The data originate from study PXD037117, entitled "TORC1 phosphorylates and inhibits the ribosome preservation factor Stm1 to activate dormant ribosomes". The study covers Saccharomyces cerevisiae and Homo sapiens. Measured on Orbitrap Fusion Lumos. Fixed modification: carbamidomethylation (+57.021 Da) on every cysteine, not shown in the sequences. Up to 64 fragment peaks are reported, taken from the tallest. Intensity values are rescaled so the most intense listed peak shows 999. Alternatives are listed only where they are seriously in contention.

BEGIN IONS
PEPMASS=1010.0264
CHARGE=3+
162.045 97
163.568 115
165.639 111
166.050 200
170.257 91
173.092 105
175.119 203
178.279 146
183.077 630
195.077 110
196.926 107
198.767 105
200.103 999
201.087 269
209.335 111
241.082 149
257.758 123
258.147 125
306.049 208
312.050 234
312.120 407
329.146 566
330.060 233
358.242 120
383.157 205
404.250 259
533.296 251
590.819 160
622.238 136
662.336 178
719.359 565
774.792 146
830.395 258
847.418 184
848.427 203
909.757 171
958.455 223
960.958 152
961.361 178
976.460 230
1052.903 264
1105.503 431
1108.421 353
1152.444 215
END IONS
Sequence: not identified